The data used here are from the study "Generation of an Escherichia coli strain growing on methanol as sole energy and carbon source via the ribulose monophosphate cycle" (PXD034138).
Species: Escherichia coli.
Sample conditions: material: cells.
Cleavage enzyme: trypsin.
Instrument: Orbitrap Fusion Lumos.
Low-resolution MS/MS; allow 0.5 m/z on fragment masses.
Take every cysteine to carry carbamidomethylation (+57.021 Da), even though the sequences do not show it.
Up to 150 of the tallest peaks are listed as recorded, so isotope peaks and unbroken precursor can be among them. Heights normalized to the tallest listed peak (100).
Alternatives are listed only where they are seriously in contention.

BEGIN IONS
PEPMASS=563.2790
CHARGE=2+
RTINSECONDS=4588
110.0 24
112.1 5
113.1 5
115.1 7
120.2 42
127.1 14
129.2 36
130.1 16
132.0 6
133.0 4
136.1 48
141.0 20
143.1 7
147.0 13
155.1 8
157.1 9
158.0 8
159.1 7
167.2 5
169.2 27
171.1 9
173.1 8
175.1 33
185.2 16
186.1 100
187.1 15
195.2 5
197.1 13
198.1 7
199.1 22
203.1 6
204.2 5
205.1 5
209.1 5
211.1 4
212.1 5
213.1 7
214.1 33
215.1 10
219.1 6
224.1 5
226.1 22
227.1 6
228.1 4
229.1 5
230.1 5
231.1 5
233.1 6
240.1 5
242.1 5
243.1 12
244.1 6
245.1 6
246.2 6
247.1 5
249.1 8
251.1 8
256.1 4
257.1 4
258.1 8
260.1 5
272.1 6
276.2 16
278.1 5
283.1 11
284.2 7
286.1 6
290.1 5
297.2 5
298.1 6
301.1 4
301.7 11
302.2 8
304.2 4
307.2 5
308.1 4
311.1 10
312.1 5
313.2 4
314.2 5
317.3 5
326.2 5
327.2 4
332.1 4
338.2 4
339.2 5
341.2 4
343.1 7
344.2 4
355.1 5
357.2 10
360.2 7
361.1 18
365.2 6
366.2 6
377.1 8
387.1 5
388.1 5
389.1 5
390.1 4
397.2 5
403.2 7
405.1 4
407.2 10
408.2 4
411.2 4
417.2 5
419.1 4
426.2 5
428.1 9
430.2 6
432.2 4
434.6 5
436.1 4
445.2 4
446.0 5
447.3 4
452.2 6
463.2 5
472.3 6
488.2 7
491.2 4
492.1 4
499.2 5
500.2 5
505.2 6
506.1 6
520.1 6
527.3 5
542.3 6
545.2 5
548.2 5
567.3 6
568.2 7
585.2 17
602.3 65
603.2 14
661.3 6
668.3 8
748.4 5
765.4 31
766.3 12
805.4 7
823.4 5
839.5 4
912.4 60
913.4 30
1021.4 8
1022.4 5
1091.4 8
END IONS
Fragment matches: y1 +R at 175.1, y2 +A at 246.2, y3 +M at 377.1, y5 +PQ at 602.3, y5^2 at 301.7, y6 +Y at 765.4, y7 +F at 912.4, b2 +NV at 214.1, b3 +F at 361.1, y1-H2O at 157.1, y2-NH3 at 229.1, y3-NH3 at 360.2, y4-NH3 at 488.2, y5-NH3 at 585.2, b2-NH3 at 197.1, b3-H2O at 343.1, a2 at 186.1, imm. F at 120.2, imm. Y at 136.1, y6 iso1 at 766.3, y7 iso1 at 913.4
Hits:
1) NVFYPQMAR (0.99)
Modified residues: none
Formula: C51H76N14O13S
Monoisotopic mass: 1124.5437 Da
Precursor mass error: -0.2 ppm
Explained intensity: 38%
Bond coverage: 6 of 8
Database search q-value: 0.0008
From protein: Protein YeeZ (yeeZ, P0AD13)
Location: 221-229
Observed mass: 1124.543 Da
Order taken from the database: N1-V2, P5-Q6